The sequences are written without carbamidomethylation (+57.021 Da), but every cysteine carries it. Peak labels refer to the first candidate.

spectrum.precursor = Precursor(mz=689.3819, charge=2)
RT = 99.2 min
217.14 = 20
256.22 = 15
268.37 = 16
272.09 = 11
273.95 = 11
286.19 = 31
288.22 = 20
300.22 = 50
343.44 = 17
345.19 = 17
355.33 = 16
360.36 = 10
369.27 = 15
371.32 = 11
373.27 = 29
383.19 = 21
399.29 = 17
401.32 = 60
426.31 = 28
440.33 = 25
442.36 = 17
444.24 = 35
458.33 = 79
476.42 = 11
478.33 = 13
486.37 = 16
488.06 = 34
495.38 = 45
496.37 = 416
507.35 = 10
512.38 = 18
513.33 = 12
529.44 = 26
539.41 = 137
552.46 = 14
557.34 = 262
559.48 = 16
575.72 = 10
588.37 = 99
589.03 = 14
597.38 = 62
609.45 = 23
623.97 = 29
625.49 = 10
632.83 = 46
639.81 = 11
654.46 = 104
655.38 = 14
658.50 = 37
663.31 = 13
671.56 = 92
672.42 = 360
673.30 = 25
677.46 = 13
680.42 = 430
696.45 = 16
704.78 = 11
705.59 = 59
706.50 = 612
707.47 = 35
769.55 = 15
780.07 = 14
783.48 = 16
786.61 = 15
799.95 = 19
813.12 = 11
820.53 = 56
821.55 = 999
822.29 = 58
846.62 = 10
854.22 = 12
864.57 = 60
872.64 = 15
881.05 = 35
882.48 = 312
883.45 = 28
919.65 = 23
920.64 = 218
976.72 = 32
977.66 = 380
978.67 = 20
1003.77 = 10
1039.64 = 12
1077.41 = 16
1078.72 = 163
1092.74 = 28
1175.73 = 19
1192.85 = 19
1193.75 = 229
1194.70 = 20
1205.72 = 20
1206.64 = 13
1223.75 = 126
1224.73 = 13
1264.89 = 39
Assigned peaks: 286.19 [y2], 300.22 [b3], 373.27 [a4], 383.19 [b4-H2O], 401.32 [b4], 440.33 [b5-H2O], 458.33 [b5], 496.37 [y4], 529.44 [a6], 539.41 [b6-H2O], 557.34 [b6], 588.37 [y11-H2O^2], 597.38 [y11^2], 609.45 [y5], 623.97 [y12-H2O^2], 654.46 [b7-H2O], 655.38 [b7-H2O iso1], 672.42 [b7], 673.30 [b7 iso1], 680.42 [parent-H2O^2], 706.50 [y6], 707.47 [y6 iso1], 821.55 [y7], 864.57 [b9-H2O], 882.48 [b9], 883.45 [b9 iso1], 920.64 [y8], 977.66 [y9], 978.67 [y9 iso1], 1078.72 [y10], 1092.74 [b11], 1193.75 [y11], 1194.70 [y11 iso1], 1205.72 [b12-H2O], 1206.64 [b12-H2O iso1], 1223.75 [b12], 1224.73 [b12 iso1], 1264.89 [y12]
Match: IADTGVDPLPLMK[Label:13C(6)15N(2)] (prob. 0.99)
PTMs: a heavy SILAC label on K13; Formula: C55[13C]6H104N12[15N]2O19S; Theoretical neutral mass: 1376.7465 Da; Precursor error: +2.0 ppm; Cleavages seen: 11 of 12; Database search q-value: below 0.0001; Protein match: Transaldolase (NWMN_1672, A0A0H3K955); Taxon: Staphylococcus aureus; Stretches of unproven order: P10-L11

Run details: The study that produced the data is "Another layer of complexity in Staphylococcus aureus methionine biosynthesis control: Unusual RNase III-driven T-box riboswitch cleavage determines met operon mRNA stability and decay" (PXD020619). The sample under study is from Staphylococcus aureus subsp. aureus str. Newman. Digested with trypsin. MS2 fragmentation method: CID. Low-resolution MS/MS; allow 0.5 m/z on fragment masses.